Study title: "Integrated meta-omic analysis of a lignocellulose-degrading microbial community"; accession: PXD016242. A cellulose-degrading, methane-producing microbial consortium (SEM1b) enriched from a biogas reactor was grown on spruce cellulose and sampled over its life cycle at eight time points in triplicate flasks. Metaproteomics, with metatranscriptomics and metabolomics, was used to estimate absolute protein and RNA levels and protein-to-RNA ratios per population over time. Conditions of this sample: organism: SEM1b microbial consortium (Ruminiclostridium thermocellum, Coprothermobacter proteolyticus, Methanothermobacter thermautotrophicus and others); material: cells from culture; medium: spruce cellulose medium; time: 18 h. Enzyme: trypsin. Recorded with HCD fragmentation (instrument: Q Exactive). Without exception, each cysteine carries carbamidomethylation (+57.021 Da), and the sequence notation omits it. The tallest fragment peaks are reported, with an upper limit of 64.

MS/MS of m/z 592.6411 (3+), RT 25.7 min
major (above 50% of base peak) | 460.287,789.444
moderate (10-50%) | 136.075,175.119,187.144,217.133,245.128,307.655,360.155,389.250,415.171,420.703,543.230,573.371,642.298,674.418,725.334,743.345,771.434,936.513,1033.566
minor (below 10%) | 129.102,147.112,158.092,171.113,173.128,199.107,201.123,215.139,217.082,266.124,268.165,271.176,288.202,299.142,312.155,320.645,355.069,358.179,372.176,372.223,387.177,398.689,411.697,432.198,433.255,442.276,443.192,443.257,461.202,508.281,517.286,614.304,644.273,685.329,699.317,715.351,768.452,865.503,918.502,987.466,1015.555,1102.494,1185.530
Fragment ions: 175.119 [y1 +R], 288.202 [y2 +L], 389.250 [y3 +T], 460.287 [y4 +A], 573.371 [y5 +L], 674.418 [y6 +T], 789.444 [y7 +D], 936.513 [y8 +F], 1033.566 [y9 +P], 517.286 [y9^2], 415.171 [b4], 543.230 [b5 +Q], 642.298 [b6 +V], 743.345 [b7 +T], 372.176 [b7^2], 420.703 [b8^2 +P], 987.466 [b9 +F], 1102.494 [b10 +D], 158.092 [y1-17], 271.176 [y2-17], 372.223 [y3-17], 442.276 [y4-18], 443.257 [y4-17], 771.434 [y7-18], 918.502 [y8-18], 1015.555 [y9-18], 508.281 [y9-18^2], 725.334 [b7-18], 411.697 [b8-18^2], 1185.530 [b11-18], 685.329 [b13-18^2], 387.177 [a4], 614.304 [a6], 715.351 [a7], 171.113 [internal TP-28], 173.128 [internal VT-28], 187.144 [internal TL-28], 199.107 [internal TP], 201.123 [internal VT], 215.139 [internal TL], 217.082 [internal DT], 217.133 [internal PF-28], 245.128 [internal PF], 266.124 [internal HQ], 360.155 [internal PFD], 461.202 [internal TPFD], 136.075 [immonium Y]
Candidate: GGYHQVTPFDTLATLR
Confidence: 99%
Elemental formula: C80H122N22O24 | Theoretical neutral mass: 1774.9002 Da | Mass error: +0.7 ppm | Share of listed intensity explained: 88% | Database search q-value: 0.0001 | Species: Coprothermobacter proteolyticus